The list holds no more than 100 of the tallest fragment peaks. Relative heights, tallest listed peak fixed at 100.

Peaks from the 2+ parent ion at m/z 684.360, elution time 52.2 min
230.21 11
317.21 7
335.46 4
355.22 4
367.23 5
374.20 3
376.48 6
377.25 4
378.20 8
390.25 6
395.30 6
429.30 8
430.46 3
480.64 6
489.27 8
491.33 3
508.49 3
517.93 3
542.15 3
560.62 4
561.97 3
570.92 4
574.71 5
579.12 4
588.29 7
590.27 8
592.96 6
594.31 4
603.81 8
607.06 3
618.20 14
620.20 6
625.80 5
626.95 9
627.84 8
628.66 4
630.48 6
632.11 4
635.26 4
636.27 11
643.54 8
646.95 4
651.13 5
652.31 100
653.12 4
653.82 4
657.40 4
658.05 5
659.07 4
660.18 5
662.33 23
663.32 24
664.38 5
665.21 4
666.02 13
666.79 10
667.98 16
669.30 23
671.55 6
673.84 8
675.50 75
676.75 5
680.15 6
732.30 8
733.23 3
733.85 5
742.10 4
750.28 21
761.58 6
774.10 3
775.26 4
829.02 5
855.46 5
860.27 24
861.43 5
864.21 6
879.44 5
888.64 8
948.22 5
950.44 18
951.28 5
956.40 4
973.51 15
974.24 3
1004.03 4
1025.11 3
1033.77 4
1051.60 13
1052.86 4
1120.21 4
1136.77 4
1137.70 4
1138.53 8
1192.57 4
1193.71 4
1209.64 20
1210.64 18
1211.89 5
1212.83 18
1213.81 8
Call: [TMT6plex]-STAENGALYGR
P(correct): 0.99
Modifications: a TMT 6/10/11-plex tag on the N-terminus
Formula: C55[13C]4H95N16[15N]O20
Monoisotopic mass: 1366.7044 Da
Share of listed intensity explained: 27%
Backbone bonds with an ion: 7 of 10
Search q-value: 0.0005
From protein: Profilin (PAPYR_7063, A0ABQ8UHU8)
Location: 89-99
Protein's organism: Paratrimastix pyriformis
Specificity: one end was not made by the enzyme
Annotated peaks: b1 = 317.21; a2 = 390.25; b3 = 489.27; a4 = 590.27; b4 = 618.20; y6 = 636.27; prec-H2O²⁺ = 675.50; y7 = 750.28; b7 = 860.27; y8 = 879.44; y9 = 950.44; y9 13C = 951.28; b8-NH3 = 956.40; b8 = 973.51; y10 = 1051.60

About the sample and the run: Material from Paratrimastix pyriformis was analysed. Sample conditions: material: cells; tmt channels: differential centrifugation subcellular fractions (LOPIT). The proteins were cleaved with trypsin. The peptide ions were fragmented by CID; the mass spectrometer was Orbitrap Fusion. Fragment masses are of low resolution, good to about 0.5 m/z.